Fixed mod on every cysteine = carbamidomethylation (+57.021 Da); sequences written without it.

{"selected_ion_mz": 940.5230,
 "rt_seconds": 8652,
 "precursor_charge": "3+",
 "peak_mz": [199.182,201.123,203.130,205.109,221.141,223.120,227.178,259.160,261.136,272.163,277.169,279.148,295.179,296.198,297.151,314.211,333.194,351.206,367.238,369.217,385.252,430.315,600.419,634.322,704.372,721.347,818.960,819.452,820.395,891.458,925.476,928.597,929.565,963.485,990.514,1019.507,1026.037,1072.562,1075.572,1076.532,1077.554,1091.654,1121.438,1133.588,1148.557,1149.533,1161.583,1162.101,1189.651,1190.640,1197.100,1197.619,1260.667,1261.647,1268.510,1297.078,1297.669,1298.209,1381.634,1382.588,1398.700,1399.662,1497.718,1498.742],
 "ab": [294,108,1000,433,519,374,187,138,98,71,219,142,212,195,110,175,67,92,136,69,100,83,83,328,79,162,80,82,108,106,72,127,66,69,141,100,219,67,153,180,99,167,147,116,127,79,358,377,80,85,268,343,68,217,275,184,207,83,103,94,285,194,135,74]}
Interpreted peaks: 199.18 [a2], 227.18 [b2], 296.20 [b3-18], 314.21 [b3], 820.40 [y7], 925.48 [y16-17^2+], 990.51 [y17^2+], 1019.51 [y9], 1026.04 [y18^2+], 1075.57 [y19^2+], 1148.56 [y10], 1161.58 [y21^2+], 1197.10 [y22^2+], 1381.63 [y12-17], 1398.70 [y12], 1497.72 [y13]
Sequence: LLSLAGDVALQQLVHLEQAVSGELCR - 90%
Molecular formula: C122H207N35O39S
Monoisotopic mass: 2818.5011 Da
Precursor error: +16.3 ppm
Explained intensity: 26%
Bonds covered: 12 of 25
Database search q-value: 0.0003
Organism: Homo sapiens
Observed mass: 2818.547 Da
Specificity: one end was not made by the enzyme
Stretches of unproven order: G6-D7, L10-L13, H15-L16, Q18-A19, V20-R26

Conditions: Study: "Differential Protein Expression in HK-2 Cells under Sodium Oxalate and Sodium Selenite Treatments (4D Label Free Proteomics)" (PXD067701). The sample comes from Homo sapiens. Recorded for this sample: strain: HK-2; material: cells; treatment: sodium oxalate. Peptides were produced with trypsin as the protease. Spectra were acquired by HCD fragmentation; the instrument was Q Exactive.